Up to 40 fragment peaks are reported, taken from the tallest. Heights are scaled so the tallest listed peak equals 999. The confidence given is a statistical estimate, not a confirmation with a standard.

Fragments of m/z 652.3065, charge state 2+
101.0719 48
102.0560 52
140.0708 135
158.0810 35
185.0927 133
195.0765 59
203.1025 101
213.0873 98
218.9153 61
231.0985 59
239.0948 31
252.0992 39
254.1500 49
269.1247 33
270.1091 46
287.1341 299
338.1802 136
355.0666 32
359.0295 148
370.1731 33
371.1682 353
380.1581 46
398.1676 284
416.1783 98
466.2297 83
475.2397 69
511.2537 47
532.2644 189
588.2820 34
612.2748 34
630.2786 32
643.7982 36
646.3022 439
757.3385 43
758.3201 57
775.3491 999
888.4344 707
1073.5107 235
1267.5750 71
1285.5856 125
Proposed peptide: ETGQIENGHRY
Assignment confidence: near certain
Calculated mass: 1302.5953 Da | Matched intensity: 73% | Bonds covered: 7 of 10 | Protein: Tetratricopeptide repeat protein 17 (TTC17, Q96AE7) | Precursor neutral mass: 1302.598 Da | Residues the ladder does not order: E1-T2, G3-Q4, R10-Y11
What each peak is:
101.0719 48 immonium Q
102.0560 52 a1
140.0708 135 unassigned
158.0810 35 unassigned
185.0927 133 unassigned
195.0765 59 unassigned
203.1025 101 a2
213.0873 98 b2-H2O
218.9153 61 unassigned
231.0985 59 b2
239.0948 31 unassigned
252.0992 39 unassigned
254.1500 49 unassigned
269.1247 33 int. TGQ-H2O
270.1091 46 b3-H2O
287.1341 299 int. TGQ
338.1802 136 y2
355.0666 32 unassigned
359.0295 148 unassigned
370.1731 33 unassigned
371.1682 353 unassigned
380.1581 46 unassigned
398.1676 284 b4-H2O
416.1783 98 b4
466.2297 83 unassigned
475.2397 69 y3
511.2537 47 b5-H2O
532.2644 189 y4
588.2820 34 unassigned
612.2748 34 unassigned
630.2786 32 unassigned
643.7982 36 parent-NH3²⁺
646.3022 439 y5
757.3385 43 y6-H2O
758.3201 57 y6-NH3
775.3491 999 y6
888.4344 707 y7
1073.5107 235 y9
1267.5750 71 unassigned
1285.5856 125 unassigned

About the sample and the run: The specimen is from Homo sapiens. Sample conditions: extract: MHC class I immunoprecipitated peptides. Take into account that no protease digestion was applied to these peptides. Data acquired on orbitrap.